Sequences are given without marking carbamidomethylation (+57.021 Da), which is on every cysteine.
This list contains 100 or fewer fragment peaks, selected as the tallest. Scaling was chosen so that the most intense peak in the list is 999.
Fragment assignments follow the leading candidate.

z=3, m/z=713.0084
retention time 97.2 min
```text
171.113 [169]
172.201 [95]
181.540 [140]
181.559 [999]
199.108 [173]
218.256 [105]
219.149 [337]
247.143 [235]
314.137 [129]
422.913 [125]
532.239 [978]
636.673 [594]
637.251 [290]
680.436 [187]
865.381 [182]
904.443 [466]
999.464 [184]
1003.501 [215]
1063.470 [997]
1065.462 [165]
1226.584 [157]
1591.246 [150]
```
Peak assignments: int VA (171.113), int PT (199.108), a2 (219.149), b2 (247.143), y9²⁺ (532.239), y5 (637.251), y7 (865.381), b8 (904.443), b9 (1003.501), y9 (1063.470)
Interpretation: FVVDLSDQVAPTDIEEGM(ox)R
ID confidence: 0.90
Theoretical neutral mass: 2136.0045 Da
Precursor mass error: -0.5 ppm
Bond coverage: 6 of 18
Protein's organism: Mus musculus
Order not shown by the fragments: F1-V2, V3-Q8, P11-T12, D13-I14, E15-R19

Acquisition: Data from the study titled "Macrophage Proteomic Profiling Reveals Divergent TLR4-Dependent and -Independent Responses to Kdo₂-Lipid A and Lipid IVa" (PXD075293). The biological material was derived from Mus musculus. Sample conditions: strain: immortalized bone-marrow-derived macrophages (iBMDM); material: cells; genotype: AOAH knockout; treatment: Pam3CSK4 priming then transfected Kdo2-lipid A (double stimulation); time: 6 h priming then 24 h transfection. Proteolytic enzyme: trypsin. Setup: LTQ Orbitrap Elite, HCD.